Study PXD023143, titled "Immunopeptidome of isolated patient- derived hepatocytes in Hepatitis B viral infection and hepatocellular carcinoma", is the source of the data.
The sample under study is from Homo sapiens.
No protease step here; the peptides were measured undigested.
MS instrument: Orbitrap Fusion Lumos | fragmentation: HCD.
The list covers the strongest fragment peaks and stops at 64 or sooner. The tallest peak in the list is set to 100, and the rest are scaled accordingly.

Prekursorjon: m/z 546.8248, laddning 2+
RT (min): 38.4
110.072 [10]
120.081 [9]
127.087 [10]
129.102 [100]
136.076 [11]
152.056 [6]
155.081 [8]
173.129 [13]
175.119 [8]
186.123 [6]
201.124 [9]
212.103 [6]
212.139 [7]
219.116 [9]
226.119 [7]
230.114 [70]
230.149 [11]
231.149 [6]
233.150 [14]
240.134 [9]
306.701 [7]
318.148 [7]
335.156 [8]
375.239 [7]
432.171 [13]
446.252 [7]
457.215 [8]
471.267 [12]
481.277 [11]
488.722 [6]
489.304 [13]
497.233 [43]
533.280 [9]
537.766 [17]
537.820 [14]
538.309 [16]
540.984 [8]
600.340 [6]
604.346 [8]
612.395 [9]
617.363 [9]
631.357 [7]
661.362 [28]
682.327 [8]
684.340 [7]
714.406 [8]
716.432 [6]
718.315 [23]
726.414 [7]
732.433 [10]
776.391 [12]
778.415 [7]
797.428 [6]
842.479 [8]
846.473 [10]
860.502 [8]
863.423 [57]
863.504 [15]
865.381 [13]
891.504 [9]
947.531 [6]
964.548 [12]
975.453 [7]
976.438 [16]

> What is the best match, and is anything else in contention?
KTFVQKQTL - secure, 99%

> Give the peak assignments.
  120.081 imm F
  212.139 b2-H2O+
  230.149 b2+
  233.150 y2+
  481.277 b8++
  489.304 y4+
  537.820 prec-H2O++
  538.309 prec-NH3++
  600.340 y5-NH3+
  604.346 b5+
  617.363 y5+
  716.432 y6+
  846.473 y7-NH3+
  860.502 b7+
  863.504 y7+
  964.548 y8+